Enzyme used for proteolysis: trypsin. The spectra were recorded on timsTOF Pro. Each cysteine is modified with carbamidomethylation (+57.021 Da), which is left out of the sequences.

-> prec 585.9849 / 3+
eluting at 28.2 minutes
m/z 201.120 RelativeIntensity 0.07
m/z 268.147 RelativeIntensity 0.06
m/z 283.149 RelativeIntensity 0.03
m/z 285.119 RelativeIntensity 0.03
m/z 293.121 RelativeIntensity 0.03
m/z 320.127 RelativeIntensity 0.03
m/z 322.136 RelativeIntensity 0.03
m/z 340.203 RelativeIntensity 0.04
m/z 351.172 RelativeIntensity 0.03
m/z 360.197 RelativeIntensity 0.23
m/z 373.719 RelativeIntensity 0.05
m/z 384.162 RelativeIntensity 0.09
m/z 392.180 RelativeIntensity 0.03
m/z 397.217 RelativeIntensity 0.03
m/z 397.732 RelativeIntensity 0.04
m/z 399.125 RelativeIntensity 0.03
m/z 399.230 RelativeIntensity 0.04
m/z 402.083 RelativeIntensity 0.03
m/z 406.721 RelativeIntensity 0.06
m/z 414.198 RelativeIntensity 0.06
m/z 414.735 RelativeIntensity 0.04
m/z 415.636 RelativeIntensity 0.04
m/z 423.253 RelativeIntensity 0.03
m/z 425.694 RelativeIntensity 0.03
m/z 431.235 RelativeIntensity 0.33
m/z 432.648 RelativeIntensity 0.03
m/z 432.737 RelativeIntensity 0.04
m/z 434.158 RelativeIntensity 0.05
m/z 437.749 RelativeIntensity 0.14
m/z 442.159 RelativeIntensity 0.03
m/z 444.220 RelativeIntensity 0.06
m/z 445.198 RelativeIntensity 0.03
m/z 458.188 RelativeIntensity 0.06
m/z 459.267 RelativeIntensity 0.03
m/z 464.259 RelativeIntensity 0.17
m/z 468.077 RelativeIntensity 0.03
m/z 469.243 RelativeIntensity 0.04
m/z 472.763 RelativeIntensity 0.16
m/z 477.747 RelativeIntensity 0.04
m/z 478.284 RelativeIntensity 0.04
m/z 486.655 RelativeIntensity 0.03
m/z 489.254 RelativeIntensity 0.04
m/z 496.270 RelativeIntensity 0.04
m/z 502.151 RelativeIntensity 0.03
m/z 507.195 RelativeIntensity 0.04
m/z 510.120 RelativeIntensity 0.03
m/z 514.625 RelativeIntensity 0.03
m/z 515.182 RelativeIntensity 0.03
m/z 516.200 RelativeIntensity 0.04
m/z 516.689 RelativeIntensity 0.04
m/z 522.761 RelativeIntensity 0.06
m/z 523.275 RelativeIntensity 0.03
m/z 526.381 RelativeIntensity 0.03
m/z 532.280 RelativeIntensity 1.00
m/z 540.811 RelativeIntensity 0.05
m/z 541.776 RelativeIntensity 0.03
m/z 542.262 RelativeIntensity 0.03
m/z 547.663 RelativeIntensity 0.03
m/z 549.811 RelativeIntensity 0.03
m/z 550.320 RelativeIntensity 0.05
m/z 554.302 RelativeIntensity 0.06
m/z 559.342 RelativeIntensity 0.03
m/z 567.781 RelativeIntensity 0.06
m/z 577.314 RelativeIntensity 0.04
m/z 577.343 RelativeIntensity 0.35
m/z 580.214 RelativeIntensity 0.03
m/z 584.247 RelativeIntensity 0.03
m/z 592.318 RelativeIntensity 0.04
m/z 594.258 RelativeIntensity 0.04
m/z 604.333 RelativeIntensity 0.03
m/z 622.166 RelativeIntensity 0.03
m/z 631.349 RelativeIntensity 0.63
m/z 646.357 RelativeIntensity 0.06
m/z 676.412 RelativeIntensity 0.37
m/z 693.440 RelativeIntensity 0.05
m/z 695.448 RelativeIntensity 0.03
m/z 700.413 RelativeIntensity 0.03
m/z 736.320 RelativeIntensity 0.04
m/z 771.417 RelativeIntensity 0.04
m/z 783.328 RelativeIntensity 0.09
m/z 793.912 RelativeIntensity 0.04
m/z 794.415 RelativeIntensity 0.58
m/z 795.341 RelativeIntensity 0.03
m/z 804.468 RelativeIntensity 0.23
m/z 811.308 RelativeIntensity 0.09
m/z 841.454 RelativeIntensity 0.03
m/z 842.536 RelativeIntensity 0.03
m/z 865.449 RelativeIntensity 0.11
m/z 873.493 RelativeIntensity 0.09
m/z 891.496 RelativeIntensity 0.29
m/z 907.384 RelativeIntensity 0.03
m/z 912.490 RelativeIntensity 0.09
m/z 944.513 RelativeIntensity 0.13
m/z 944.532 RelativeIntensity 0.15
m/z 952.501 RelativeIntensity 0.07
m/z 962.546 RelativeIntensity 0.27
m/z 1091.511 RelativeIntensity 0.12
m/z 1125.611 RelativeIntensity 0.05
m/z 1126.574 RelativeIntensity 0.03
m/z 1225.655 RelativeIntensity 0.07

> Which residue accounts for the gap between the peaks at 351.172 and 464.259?
The spacing comes out at 113.087. That corresponds to leucine or isoleucine (L/I), residue mass 113.084.

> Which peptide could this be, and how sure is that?
AAAHLIVQSAYVTAGQR, probability 99%

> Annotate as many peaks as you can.
532.280 → y5
631.349 → y6
794.415 → y7
676.412 → b7
577.343 → b6
431.235 → y4
891.496 → b9
962.546 → b10
360.197 → y3
804.468 → b8
464.259 → b5
472.763 → b10-H2O 2+
944.532 → b10-H2O
437.749 → b9-NH3 2+
865.449 → y8
873.493 → b9-H2O
554.302 → b11-H2O 2+
1125.611 → b11
322.136 → internal SAY
604.333 → b12-NH3 2+
351.172 → b4
559.342 → b6-H2O

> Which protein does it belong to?
N-succinylglutamate 5-semialdehyde dehydrogenase 1 (astD1, Q9AAL5), residues 249 to 265.

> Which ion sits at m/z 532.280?
The identity of the m/z 532.280 peak is y5: the last 5 residues (TAGQR), charge 1+.